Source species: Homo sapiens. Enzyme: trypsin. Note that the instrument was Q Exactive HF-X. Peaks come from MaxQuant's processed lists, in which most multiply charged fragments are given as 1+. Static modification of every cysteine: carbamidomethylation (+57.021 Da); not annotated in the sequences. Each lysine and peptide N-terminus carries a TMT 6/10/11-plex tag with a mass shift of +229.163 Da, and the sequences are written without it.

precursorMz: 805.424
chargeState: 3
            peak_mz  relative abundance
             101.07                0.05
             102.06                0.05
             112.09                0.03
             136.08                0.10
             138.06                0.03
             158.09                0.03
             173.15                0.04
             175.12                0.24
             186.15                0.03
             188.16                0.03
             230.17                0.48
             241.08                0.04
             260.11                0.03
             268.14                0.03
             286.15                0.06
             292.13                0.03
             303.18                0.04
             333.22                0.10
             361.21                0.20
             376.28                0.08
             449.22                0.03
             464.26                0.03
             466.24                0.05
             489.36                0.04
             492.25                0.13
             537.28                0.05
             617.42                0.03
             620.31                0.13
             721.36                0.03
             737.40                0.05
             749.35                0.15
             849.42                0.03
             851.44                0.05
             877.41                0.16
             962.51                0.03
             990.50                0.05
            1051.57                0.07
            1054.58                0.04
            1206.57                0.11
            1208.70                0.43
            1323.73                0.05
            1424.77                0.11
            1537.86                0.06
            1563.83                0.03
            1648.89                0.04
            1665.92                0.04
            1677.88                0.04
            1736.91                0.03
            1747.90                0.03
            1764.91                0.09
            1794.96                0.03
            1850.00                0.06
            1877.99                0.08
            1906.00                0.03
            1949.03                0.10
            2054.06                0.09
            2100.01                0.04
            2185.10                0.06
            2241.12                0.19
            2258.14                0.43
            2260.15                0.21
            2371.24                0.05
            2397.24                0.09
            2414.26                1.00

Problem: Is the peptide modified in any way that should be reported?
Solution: None to report.

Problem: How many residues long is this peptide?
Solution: The peptide is 16 residues long.

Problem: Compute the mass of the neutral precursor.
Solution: Computed: 2413.250 Da. Method: (m/z − 1.00728) × 3.

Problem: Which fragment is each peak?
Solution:
Q immonium	101.07
E immonium	102.06
R-NH3 immonium	112.09
Y immonium	136.08
y1-NH3	158.09
y1	175.12
whole tag	230.17
internal-MQ	260.11
y2-NH3	286.15
internal-YQ	292.13
y2	303.18
a1	333.22
b1	361.21
y3-NH3	449.22
a2	464.26
y3	466.24
b2	492.25
y4	537.28
b3	620.31
a4	721.36
y6	737.40
b4	749.35
a5	849.42
y7	851.44
b5	877.41
a6	962.51
b6	990.50
b8	1206.57
y8	1208.70
y9	1323.73
y10	1424.77
y11	1537.86
b9	1563.83
y12-NH3	1648.89
y12	1665.92
b10	1677.88
a11	1736.91
b11-NH3	1747.90
b11	1764.91
y13	1794.96
a12	1850.00
b12	1877.99
y14-NH3	1906.00
b13	1949.03
y15	2054.06
p	2414.26

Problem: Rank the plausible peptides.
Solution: MMQEQITDKNSLAYQR
Conf.: 99%